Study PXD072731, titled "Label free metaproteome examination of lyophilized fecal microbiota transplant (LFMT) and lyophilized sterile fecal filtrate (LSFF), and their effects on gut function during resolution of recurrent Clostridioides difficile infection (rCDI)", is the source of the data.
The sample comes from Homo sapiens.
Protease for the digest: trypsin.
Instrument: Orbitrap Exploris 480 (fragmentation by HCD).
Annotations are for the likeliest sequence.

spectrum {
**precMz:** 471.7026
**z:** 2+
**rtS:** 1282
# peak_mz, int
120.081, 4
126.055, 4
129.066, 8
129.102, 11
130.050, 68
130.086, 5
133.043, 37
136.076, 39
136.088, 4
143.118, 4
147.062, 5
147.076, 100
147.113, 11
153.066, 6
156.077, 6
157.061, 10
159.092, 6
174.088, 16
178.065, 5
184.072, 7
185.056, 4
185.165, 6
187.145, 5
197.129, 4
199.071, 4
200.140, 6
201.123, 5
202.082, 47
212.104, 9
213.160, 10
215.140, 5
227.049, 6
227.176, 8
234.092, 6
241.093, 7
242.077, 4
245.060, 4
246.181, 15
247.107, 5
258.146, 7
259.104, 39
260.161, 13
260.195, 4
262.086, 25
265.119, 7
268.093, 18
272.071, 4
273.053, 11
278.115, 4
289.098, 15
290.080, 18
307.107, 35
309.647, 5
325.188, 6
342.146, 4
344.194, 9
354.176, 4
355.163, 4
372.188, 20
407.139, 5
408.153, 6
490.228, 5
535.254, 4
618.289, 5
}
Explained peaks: 129.07 -> y1-H2O, 130.05 -> y1-NH3, 133.04 -> imm C(cam), 136.08 -> imm Y, 147.08 -> y1, 174.09 -> a2, 184.07 -> b2-H2O, 185.06 -> b2-NH3, 202.08 -> b2, 234.09 -> int(TC(+57.02)-CO), 241.09 -> b3-H2O, 242.08 -> b3-NH3, 247.11 -> int(YT-H2O), 258.15 -> int(SGL), 259.10 -> b3, 262.09 -> int(TC(+57.02)), 265.12 -> int(YT), 289.10 -> y2-H2O, 290.08 -> y2-NH3, 307.11 -> y2, 344.19 -> a4, 354.18 -> b4-H2O, 355.16 -> b4-NH3, 372.19 -> b4, 408.15 -> y3, 535.25 -> b5, 618.29 -> b6-H2O
Interpretation: NSGLYTC(+57.02)Q (secure, 99%)
Calculated mass: 941.3913 Da
Matched intensity: 69%
Backbone bonds with an ion: 6 of 7
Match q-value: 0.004
Protein match: Cell adhesion molecule CEACAM5 (CEACAM5, P06731)
Organism: Homo sapiens
Measured neutral mass: 941.391 Da
Termini: one end was not made by the enzyme
Order taken from the database: N1-S2